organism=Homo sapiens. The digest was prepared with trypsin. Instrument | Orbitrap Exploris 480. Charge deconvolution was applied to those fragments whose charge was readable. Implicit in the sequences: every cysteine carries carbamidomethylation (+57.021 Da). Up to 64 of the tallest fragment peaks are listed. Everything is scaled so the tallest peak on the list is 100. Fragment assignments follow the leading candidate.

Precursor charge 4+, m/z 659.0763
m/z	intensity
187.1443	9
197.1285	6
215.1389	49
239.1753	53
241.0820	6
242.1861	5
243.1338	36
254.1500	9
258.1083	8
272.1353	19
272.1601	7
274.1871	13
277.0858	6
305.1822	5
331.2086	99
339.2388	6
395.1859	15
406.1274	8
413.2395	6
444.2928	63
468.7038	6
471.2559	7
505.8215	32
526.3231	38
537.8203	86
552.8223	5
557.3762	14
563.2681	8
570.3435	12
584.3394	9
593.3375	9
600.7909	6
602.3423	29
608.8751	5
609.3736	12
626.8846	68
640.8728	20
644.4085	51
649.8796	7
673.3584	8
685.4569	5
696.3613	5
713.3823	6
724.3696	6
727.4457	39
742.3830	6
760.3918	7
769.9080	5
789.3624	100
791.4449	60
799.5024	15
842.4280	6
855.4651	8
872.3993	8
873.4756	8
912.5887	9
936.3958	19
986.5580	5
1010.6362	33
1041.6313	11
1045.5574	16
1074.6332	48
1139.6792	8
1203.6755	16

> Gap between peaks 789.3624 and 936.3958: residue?
The residue mass of methionine (M) with oxidation is 147.0354, which matches the gap of 147.0334.

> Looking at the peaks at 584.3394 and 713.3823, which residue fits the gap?
For a gap of 129.0429, the match is glutamate (E), with residue mass 129.0426.

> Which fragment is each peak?
y3+ = 305.1822; y5+ = 563.2681; y7+ = 789.3624; y7++ = 395.1859; y8+ = 936.3958; y8++ = 468.7038; b2+ = 242.1861; b4+ = 471.2559; b5+ = 584.3394; b6+ = 713.3823; b7+ = 842.4280; b10++ = 600.7909; b13++ = 742.3830; y8-CH4SO+ = 872.3993; b6-NH3+ = 696.3613

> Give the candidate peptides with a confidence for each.
LKNDIEEQETLLGTIM(ox)PEEESAK 99%